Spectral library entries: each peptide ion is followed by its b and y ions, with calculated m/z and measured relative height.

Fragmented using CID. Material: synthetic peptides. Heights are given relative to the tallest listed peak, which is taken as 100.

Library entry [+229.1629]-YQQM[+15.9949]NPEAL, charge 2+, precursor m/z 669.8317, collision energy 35
peak_mz: 393.234; rel_int: 3; ion: b1
peak_mz: 429.234; rel_int: 33; ion: y4
peak_mz: 521.292; rel_int: 7; ion: b2
peak_mz: 543.277; rel_int: 7; ion: y5
peak_mz: 649.351; rel_int: 7; ion: b3
peak_mz: 796.386; rel_int: 17; ion: b4
peak_mz: 910.429; rel_int: 100; ion: b5
peak_mz: 1136.524; rel_int: 7; ion: b7

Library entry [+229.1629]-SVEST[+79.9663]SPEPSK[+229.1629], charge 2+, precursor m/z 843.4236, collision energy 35
peak_mz: 317.202; rel_int: 13; ion: b1
peak_mz: 376.276; rel_int: 85; ion: y1
peak_mz: 416.271; rel_int: 11; ion: b2
peak_mz: 437.248; rel_int: 2; ion: y6(2+)
peak_mz: 463.308; rel_int: 5; ion: y2
peak_mz: 545.313; rel_int: 30; ion: b3
peak_mz: 560.361; rel_int: 78; ion: y3
peak_mz: 571.271; rel_int: 8; ion: y8(2+)
peak_mz: 632.345; rel_int: 18; ion: b4
peak_mz: 635.792; rel_int: 4; ion: y9(2+)
peak_mz: 685.326; rel_int: 13; ion: y10(2+)
peak_mz: 689.403; rel_int: 18; ion: y4
peak_mz: 786.456; rel_int: 92; ion: y5
peak_mz: 813.359; rel_int: 41; ion: b5
peak_mz: 873.488; rel_int: 100; ion: y6
peak_mz: 900.391; rel_int: 3; ion: b6
peak_mz: 997.444; rel_int: 3; ion: b7
peak_mz: 1054.502; rel_int: 5; ion: y7
peak_mz: 1126.487; rel_int: 22; ion: b8
peak_mz: 1141.534; rel_int: 6; ion: y8
peak_mz: 1223.539; rel_int: 5; ion: b9
peak_mz: 1310.571; rel_int: 3; ion: b10
peak_mz: 1369.645; rel_int: 4; ion: y10

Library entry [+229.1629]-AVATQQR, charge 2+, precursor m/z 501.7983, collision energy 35
peak_mz: 175.119; rel_int: 65; ion: y1
peak_mz: 266.646; rel_int: 4; ion: y4(2+)
peak_mz: 301.207; rel_int: 41; ion: b1
peak_mz: 302.164; rel_int: 3; ion: y5(2+)
peak_mz: 303.178; rel_int: 47; ion: y2
peak_mz: 351.698; rel_int: 11; ion: y6(2+)
peak_mz: 400.276; rel_int: 62; ion: b2
peak_mz: 431.236; rel_int: 19; ion: y3
peak_mz: 471.313; rel_int: 100; ion: b3
peak_mz: 532.284; rel_int: 28; ion: y4
peak_mz: 572.361; rel_int: 69; ion: b4
peak_mz: 603.321; rel_int: 54; ion: y5
peak_mz: 700.419; rel_int: 90; ion: b5
peak_mz: 702.389; rel_int: 67; ion: y6
peak_mz: 828.478; rel_int: 86; ion: b6

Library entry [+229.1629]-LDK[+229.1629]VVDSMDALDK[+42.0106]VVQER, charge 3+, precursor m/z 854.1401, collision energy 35
peak_mz: 304.162; rel_int: 2; ion: y2
peak_mz: 315.682; rel_int: 2; ion: y5(2+)
peak_mz: 343.254; rel_int: 2; ion: b1
peak_mz: 400.735; rel_int: 1; ion: y6(2+)
peak_mz: 408.273; rel_int: 8; ion: b3(2+)
peak_mz: 432.220; rel_int: 4; ion: y3
peak_mz: 457.807; rel_int: 6; ion: b4(2+)
peak_mz: 458.281; rel_int: 26; ion: b2
peak_mz: 507.342; rel_int: 14; ion: b5(2+)
peak_mz: 531.289; rel_int: 8; ion: y4
peak_mz: 564.855; rel_int: 100; ion: b6(2+)
peak_mz: 608.371; rel_int: 15; ion: b7(2+)
peak_mz: 630.357; rel_int: 7; ion: y5
peak_mz: 673.343; rel_int: 4; ion: y11(2+)
peak_mz: 716.859; rel_int: 2; ion: y12(2+)
peak_mz: 731.405; rel_int: 61; ion: b9(2+)
peak_mz: 766.923; rel_int: 21; ion: b10(2+)
peak_mz: 774.372; rel_int: 2; ion: y13(2+)
peak_mz: 800.462; rel_int: 30; ion: y6
peak_mz: 815.539; rel_int: 4; ion: b3
peak_mz: 823.465; rel_int: 8; ion: b11(2+)
peak_mz: 823.906; rel_int: 24; ion: y14(2+)
peak_mz: 873.441; rel_int: 3; ion: y15(2+)
peak_mz: 880.979; rel_int: 19; ion: b12(2+)
peak_mz: 914.608; rel_int: 2; ion: b4
peak_mz: 915.489; rel_int: 16; ion: y7
peak_mz: 1013.676; rel_int: 3; ion: b5
peak_mz: 1015.566; rel_int: 6; ion: b14(2+)
peak_mz: 1028.573; rel_int: 6; ion: y8
peak_mz: 1052.069; rel_int: 2; ion: y16(2+)
peak_mz: 1099.611; rel_int: 19; ion: y9
peak_mz: 1109.583; rel_int: 2; ion: y17(2+)
peak_mz: 1128.703; rel_int: 3; ion: b6
peak_mz: 1193.651; rel_int: 4; ion: b17(2+)
peak_mz: 1214.638; rel_int: 6; ion: y10
peak_mz: 1215.735; rel_int: 10; ion: b7
peak_mz: 1346.775; rel_int: 3; ion: b8
peak_mz: 1432.710; rel_int: 8; ion: y12

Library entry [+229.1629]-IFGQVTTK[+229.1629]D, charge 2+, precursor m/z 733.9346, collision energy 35
peak_mz: 343.254; rel_int: 38; ion: b1
peak_mz: 460.766; rel_int: 2; ion: y6(2+)
peak_mz: 490.323; rel_int: 23; ion: b2
peak_mz: 491.303; rel_int: 21; ion: y2
peak_mz: 547.344; rel_int: 15; ion: b3
peak_mz: 592.350; rel_int: 24; ion: y3
peak_mz: 667.416; rel_int: 100; ion: b8(2+)
peak_mz: 675.403; rel_int: 45; ion: b4
peak_mz: 693.398; rel_int: 55; ion: y4
peak_mz: 774.471; rel_int: 29; ion: b5
peak_mz: 792.466; rel_int: 32; ion: y5
peak_mz: 875.519; rel_int: 17; ion: b6
peak_mz: 920.525; rel_int: 11; ion: y6
peak_mz: 976.567; rel_int: 7; ion: b7
peak_mz: 977.547; rel_int: 53; ion: y7
peak_mz: 1124.615; rel_int: 85; ion: y8

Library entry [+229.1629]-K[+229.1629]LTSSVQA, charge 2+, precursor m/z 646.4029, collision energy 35
peak_mz: 218.114; rel_int: 1; ion: y2
peak_mz: 444.800; rel_int: 6; ion: b4(2+)
peak_mz: 488.316; rel_int: 17; ion: b5(2+)
peak_mz: 537.850; rel_int: 24; ion: b6(2+)
peak_mz: 587.428; rel_int: 11; ion: b1
peak_mz: 601.879; rel_int: 100; ion: b7(2+)
peak_mz: 700.512; rel_int: 2; ion: b2
peak_mz: 801.560; rel_int: 2; ion: b3
peak_mz: 888.592; rel_int: 2; ion: b4
peak_mz: 975.624; rel_int: 4; ion: b5
peak_mz: 1074.692; rel_int: 10; ion: b6

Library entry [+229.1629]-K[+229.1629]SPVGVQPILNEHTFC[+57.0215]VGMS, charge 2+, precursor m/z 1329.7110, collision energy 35
peak_mz: 587.428; rel_int: 26; ion: b1
peak_mz: 647.781; rel_int: 4; ion: y11(2+)
peak_mz: 674.460; rel_int: 12; ion: b2
peak_mz: 704.323; rel_int: 6; ion: y12(2+)
peak_mz: 739.479; rel_int: 5; ion: b10(2+)
peak_mz: 752.850; rel_int: 1; ion: y13(2+)
peak_mz: 771.513; rel_int: 6; ion: b3
peak_mz: 796.500; rel_int: 100; ion: b11(2+)
peak_mz: 801.327; rel_int: 3; ion: y7
peak_mz: 816.879; rel_int: 2; ion: y14(2+)
peak_mz: 861.022; rel_int: 14; ion: b12(2+)
peak_mz: 866.413; rel_int: 2; ion: y15(2+)
peak_mz: 870.581; rel_int: 18; ion: b4
peak_mz: 927.603; rel_int: 13; ion: b5
peak_mz: 929.551; rel_int: 23; ion: b13(2+)
peak_mz: 938.386; rel_int: 8; ion: y8
peak_mz: 944.458; rel_int: 3; ion: y17(2+)
peak_mz: 980.075; rel_int: 35; ion: b14(2+)
peak_mz: 992.985; rel_int: 1; ion: y18(2+)
peak_mz: 1026.671; rel_int: 34; ion: b6
peak_mz: 1036.501; rel_int: 5; ion: y19(2+)
peak_mz: 1053.609; rel_int: 31; ion: b15(2+)
peak_mz: 1067.428; rel_int: 6; ion: y9
peak_mz: 1133.625; rel_int: 40; ion: b16(2+)
peak_mz: 1154.730; rel_int: 67; ion: b7
peak_mz: 1181.471; rel_int: 16; ion: y10
peak_mz: 1183.159; rel_int: 40; ion: b17(2+)
peak_mz: 1211.669; rel_int: 55; ion: b18(2+)
peak_mz: 1251.782; rel_int: 23; ion: b8
peak_mz: 1277.190; rel_int: 75; ion: b19(2+)
peak_mz: 1294.555; rel_int: 27; ion: y11
peak_mz: 1364.867; rel_int: 18; ion: b9
peak_mz: 1477.951; rel_int: 20; ion: b10
peak_mz: 1504.692; rel_int: 27; ion: y13
peak_mz: 1591.994; rel_int: 11; ion: b11
peak_mz: 1632.751; rel_int: 3; ion: y14
peak_mz: 1721.036; rel_int: 22; ion: b12
peak_mz: 1731.819; rel_int: 3; ion: y15
peak_mz: 1788.841; rel_int: 7; ion: y16
peak_mz: 1858.095; rel_int: 3; ion: b13
peak_mz: 1984.962; rel_int: 7; ion: y18

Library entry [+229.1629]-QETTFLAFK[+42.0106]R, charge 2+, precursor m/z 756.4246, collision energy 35
peak_mz: 345.224; rel_int: 12; ion: y2
peak_mz: 358.229; rel_int: 46; ion: b1
peak_mz: 487.271; rel_int: 54; ion: b2
peak_mz: 492.293; rel_int: 15; ion: y3
peak_mz: 513.293; rel_int: 3; ion: y8(2+)
peak_mz: 563.330; rel_int: 34; ion: y4
peak_mz: 577.814; rel_int: 3; ion: y9(2+)
peak_mz: 588.319; rel_int: 26; ion: b3
peak_mz: 669.369; rel_int: 9; ion: b9(2+)
peak_mz: 676.414; rel_int: 32; ion: y5
peak_mz: 689.367; rel_int: 26; ion: b4
peak_mz: 823.482; rel_int: 28; ion: y6
peak_mz: 836.435; rel_int: 54; ion: b5
peak_mz: 924.530; rel_int: 37; ion: y7
peak_mz: 949.519; rel_int: 71; ion: b6
peak_mz: 1020.556; rel_int: 87; ion: b7
peak_mz: 1025.578; rel_int: 100; ion: y8
peak_mz: 1154.620; rel_int: 79; ion: y9
peak_mz: 1167.625; rel_int: 41; ion: b8
peak_mz: 1337.730; rel_int: 37; ion: b9

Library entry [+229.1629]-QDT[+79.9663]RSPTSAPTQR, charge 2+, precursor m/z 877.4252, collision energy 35
peak_mz: 303.178; rel_int: 5; ion: y2
peak_mz: 358.229; rel_int: 6; ion: b1
peak_mz: 473.256; rel_int: 100; ion: b2
peak_mz: 501.278; rel_int: 30; ion: y4
peak_mz: 550.794; rel_int: 3; ion: y10(2+)
peak_mz: 572.315; rel_int: 18; ion: y5
peak_mz: 591.771; rel_int: 15; ion: b8(2+)
peak_mz: 641.301; rel_int: 10; ion: y11(2+)
peak_mz: 659.347; rel_int: 13; ion: y6
peak_mz: 726.340; rel_int: 5; ion: b11(2+)
peak_mz: 760.395; rel_int: 2; ion: y7
peak_mz: 790.369; rel_int: 12; ion: b12(2+)
peak_mz: 810.371; rel_int: 35; ion: b4
peak_mz: 857.448; rel_int: 23; ion: y8
peak_mz: 897.403; rel_int: 4; ion: b5
peak_mz: 944.480; rel_int: 21; ion: y9
peak_mz: 994.456; rel_int: 3; ion: b6
peak_mz: 1095.503; rel_int: 2; ion: b7
peak_mz: 1100.581; rel_int: 16; ion: y10
peak_mz: 1182.535; rel_int: 3; ion: b8
peak_mz: 1253.573; rel_int: 16; ion: b9
peak_mz: 1281.595; rel_int: 75; ion: y11
peak_mz: 1396.622; rel_int: 6; ion: y12
peak_mz: 1579.731; rel_int: 6; ion: b12

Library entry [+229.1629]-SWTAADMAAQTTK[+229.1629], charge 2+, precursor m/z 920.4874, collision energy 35
peak_mz: 317.202; rel_int: 9; ion: b1
peak_mz: 376.276; rel_int: 18; ion: y1
peak_mz: 477.323; rel_int: 15; ion: y2
peak_mz: 503.282; rel_int: 13; ion: b2
peak_mz: 578.371; rel_int: 27; ion: y3
peak_mz: 604.329; rel_int: 21; ion: b3
peak_mz: 675.366; rel_int: 27; ion: b4
peak_mz: 706.430; rel_int: 19; ion: y4
peak_mz: 746.403; rel_int: 24; ion: b5
peak_mz: 762.390; rel_int: 2; ion: y12(2+)
peak_mz: 777.467; rel_int: 37; ion: y5
peak_mz: 848.504; rel_int: 28; ion: y6
peak_mz: 861.430; rel_int: 100; ion: b6
peak_mz: 979.544; rel_int: 79; ion: y7
peak_mz: 992.471; rel_int: 23; ion: b7
peak_mz: 1063.508; rel_int: 32; ion: b8
peak_mz: 1094.571; rel_int: 28; ion: y8
peak_mz: 1134.545; rel_int: 20; ion: b9
peak_mz: 1165.608; rel_int: 30; ion: y9
peak_mz: 1236.646; rel_int: 22; ion: y10
peak_mz: 1262.604; rel_int: 19; ion: b10
peak_mz: 1337.693; rel_int: 24; ion: y11
peak_mz: 1363.651; rel_int: 5; ion: b11
peak_mz: 1464.699; rel_int: 6; ion: b12
peak_mz: 1523.773; rel_int: 12; ion: y12